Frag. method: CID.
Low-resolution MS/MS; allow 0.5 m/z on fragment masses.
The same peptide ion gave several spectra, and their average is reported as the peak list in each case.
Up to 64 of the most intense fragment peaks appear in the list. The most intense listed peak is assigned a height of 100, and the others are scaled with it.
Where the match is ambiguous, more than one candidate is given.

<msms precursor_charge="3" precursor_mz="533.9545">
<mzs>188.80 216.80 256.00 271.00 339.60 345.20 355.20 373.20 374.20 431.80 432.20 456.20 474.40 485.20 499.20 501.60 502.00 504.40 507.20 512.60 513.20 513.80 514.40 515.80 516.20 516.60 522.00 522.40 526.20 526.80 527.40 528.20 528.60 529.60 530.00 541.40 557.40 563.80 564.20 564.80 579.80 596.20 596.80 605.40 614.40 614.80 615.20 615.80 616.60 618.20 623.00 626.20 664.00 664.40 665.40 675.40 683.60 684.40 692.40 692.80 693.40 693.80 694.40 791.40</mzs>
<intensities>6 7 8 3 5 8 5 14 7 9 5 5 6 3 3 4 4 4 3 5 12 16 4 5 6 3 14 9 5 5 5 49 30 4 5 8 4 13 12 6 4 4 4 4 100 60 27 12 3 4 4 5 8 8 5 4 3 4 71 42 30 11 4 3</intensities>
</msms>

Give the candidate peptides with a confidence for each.
DTGVTTYALHPGVIR
Match probability: 99%
Other contenders: n/a

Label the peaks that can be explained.
614.40,y11^2+
692.40,y13^2+
528.20,precursor-18^3+
373.20,b4
563.80,y10^2+
513.20,y9^2+
431.80,y8^2+
541.40,y5
355.20,b4-18

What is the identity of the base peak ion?
m/z 614.40 = y11^2+; the last 11 residues (TTYALHPGVIR), charge 2+.